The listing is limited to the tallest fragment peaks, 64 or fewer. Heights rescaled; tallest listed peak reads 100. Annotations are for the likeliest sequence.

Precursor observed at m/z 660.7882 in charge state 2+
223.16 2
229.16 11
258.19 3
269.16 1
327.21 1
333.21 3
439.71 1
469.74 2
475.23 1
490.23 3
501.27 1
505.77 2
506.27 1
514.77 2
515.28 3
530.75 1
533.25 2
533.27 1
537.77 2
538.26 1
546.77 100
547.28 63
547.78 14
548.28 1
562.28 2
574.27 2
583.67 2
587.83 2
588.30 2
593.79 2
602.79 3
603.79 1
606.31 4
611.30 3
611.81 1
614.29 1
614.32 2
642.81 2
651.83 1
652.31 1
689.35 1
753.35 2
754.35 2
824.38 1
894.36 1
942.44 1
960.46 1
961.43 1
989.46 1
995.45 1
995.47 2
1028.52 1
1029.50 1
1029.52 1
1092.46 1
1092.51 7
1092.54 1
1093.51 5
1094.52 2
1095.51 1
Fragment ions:
333.21 y3 +GEK
606.31 y6 +SGE
753.35 y7 +M(+15.99)
1092.51 y11
546.77 y11++
611.30 y12++ +E
229.16 b2 +VE
258.19 y2-H2O
537.77 y11-H2O++
Assignment: VEPGNAM(+15.99)SGEGEK
How sure: 99%
Mods: oxidation on M7 | Error: -3.4 ppm | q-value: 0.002 | Protein match: SRP-independent targeting protein 3 (PHO88, P38264) | Protein positions: 66-78 | Taxon: Saccharomyces cerevisiae | Order not shown by the fragments: P3-A6, S8-E10, G11-K13

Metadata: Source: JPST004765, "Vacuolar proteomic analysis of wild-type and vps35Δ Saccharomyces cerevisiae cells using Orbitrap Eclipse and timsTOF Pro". The sample analysed here came from Saccharomyces cerevisiae. The peptides result from digestion with trypsin. MS2 resolution: low (0.5 m/z tolerance).